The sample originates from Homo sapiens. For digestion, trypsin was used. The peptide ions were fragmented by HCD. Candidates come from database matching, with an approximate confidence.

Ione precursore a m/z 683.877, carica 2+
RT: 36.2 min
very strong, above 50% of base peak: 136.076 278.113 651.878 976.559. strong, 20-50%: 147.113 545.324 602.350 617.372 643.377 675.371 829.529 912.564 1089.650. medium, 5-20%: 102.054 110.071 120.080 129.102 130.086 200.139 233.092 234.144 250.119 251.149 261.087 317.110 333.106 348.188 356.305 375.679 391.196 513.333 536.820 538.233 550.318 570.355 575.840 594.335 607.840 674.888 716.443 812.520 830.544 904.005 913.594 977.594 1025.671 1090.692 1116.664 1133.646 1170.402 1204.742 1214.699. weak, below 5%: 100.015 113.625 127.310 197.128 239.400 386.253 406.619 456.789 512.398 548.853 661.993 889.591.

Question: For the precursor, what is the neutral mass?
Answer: (m/z − 1.00728) × 2 = 1365.739 Da.

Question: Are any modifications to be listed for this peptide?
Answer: Yes, this peptide has oxidation on M4.

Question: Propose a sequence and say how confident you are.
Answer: YNIM(+15.99)LVRLNSK
Assignment confidence: confident
Other contenders: -

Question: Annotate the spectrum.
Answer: y1 = 147.113 | y2 = 234.144 | y3 = 348.188 | y5 = 617.372 | y6 = 716.443 | y7 = 829.529 | y8 = 976.559 | y9 = 1089.650 | y9++ = 545.324 | y10++ = 602.350 | b2 = 278.113 | b3 = 391.196 | b4 = 538.233 | y1-H2O = 129.102 | y1-NH3 = 130.086 | y8-CH4SO = 912.564 | y9-NH3++ = 536.820 | b2-NH3 = 261.087 | a2 = 250.119 | precursor-CH4SO++ = 651.878 | precursor-NH3++ = 675.371 | immonium Y = 136.076

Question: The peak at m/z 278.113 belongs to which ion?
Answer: m/z: 278.113 | Ion: b2 | Description: the first 2 residues (YN), charge 1+